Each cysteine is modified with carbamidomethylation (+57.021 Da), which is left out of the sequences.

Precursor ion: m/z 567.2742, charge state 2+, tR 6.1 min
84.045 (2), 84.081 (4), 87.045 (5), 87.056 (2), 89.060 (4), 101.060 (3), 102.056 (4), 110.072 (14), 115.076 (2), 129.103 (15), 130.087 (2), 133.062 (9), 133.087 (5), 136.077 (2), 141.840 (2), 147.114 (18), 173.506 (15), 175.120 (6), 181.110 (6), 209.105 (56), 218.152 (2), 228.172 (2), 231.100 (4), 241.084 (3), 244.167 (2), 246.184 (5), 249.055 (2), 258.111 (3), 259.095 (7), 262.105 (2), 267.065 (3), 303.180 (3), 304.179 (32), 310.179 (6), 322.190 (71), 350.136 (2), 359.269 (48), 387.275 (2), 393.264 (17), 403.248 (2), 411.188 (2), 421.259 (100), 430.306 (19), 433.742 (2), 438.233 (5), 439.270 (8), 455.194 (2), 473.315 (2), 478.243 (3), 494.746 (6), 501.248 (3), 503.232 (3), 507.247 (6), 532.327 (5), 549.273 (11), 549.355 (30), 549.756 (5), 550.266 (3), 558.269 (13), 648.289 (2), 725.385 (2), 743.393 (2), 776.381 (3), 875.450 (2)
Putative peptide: EEVKKEEEN
Match confidence: 0.90
Precursor error: +8.0 ppm | Matched intensity: 11% | Bonds covered: 6 of 8 | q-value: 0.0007 | Protein's organism: Saccharomyces cerevisiae | Order not fixed by the main ion series: K5-E6
Explained peaks: 84.045 imm(E-H2O), 84.081 imm(K-NH3), 87.056 imm(N), 102.056 a1, 133.062 y1, 231.100 a2, 241.084 b2-H2O, 259.095 b2, 262.105 y2, 438.233 y7++, 501.248 b8++, 558.269 prec-H2O++, 648.289 y5, 725.385 b6-H2O, 743.393 b6, 776.381 y6, 875.450 y7

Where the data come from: The sample originates from Saccharomyces cerevisiae. The sample: method: nano C18 LC, Orbitrap Fusion DDA, label-free. Digestion enzyme: trypsin. Precursor fragmentation: HCD.